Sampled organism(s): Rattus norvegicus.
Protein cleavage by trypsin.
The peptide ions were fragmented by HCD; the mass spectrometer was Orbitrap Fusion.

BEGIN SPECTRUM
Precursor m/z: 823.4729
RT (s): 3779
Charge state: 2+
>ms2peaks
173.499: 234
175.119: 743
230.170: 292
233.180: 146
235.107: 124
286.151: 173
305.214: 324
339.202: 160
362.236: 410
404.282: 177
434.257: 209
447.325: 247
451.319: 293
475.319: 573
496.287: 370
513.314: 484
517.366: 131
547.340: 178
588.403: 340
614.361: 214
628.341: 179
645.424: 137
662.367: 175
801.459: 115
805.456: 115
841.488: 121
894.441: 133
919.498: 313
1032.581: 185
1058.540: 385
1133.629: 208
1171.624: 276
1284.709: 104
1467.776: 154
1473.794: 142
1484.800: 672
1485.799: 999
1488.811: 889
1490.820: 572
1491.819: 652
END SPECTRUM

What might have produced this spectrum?
(+304.21)-GLLGC(+57.02)NITPLQR, probability 99%

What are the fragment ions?
ion	m/z
y1	175.12
y2-NH3	286.15
whole tag	305.21
internal PLQ	339.20
b1	362.24
a2	447.33
b2	475.32
y4-NH3	496.29
y4	513.31
b3	588.40
y5	614.36
b4	645.42
b5	805.46
y7	841.49
b6	919.50
b7	1032.58
y9	1058.54
b8	1133.63
y10	1171.62
y11	1284.71

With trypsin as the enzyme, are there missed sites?
No, none.

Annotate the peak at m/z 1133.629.
m/z 1133.629 = b8; the first 8 residues (GLLGCNIT), charge 1+.

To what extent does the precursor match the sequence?
That is an error of +0.4 ppm, since the calculated m/z is 823.4726.

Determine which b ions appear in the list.
b1, b2, b3, b4, b5, b6, b7 and b8.